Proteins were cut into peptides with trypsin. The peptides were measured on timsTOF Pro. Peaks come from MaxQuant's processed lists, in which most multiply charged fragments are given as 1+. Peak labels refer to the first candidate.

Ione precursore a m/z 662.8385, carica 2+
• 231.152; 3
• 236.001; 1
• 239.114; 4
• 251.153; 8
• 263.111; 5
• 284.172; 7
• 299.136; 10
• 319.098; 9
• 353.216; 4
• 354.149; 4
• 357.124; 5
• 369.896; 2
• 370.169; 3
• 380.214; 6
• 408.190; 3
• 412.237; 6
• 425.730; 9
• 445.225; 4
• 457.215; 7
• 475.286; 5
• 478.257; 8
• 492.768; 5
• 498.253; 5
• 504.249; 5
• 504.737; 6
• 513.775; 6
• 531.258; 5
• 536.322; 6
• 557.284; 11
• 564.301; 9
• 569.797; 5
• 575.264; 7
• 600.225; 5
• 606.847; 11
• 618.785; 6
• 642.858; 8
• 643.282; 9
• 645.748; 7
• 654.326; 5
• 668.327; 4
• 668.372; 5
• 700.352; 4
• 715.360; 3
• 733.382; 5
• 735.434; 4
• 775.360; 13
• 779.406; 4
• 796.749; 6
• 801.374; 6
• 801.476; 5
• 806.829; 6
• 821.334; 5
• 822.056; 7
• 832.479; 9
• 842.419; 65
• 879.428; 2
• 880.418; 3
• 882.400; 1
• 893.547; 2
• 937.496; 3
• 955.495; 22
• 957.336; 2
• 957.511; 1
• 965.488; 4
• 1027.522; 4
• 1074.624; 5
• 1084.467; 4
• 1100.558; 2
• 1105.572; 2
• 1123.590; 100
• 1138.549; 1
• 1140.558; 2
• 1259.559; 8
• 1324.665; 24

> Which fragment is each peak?
284.17,y2 +HK
557.28,y4 +C(cam)L
842.42,y7 +GID
955.50,y8 +L
478.26,y8^2+
513.78,y9^2+ +A
1123.59,y10 +P
299.14,b3 +SNP
370.17,b4 +A
937.50,y8-H2O
1105.57,y10-H2O
654.33,prec-NH3^2+
1324.67,prec

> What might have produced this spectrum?
1. SNPALGIDC(cam)LHK	99%

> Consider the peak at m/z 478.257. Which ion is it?
The ion observed at m/z 478.257 is y8^2+. It represents the last 8 residues (LGIDCLHK), charge 2+.

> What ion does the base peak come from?
What appears at m/z 1123.590 is y10, namely the last 10 residues (PALGIDCLHK), charge 1+.

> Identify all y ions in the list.
y2, y4, y7, y8, y9 and y10.

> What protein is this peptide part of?
T-complex protein 1 subunit epsilon (Cct5, P80316), residues 485 to 496.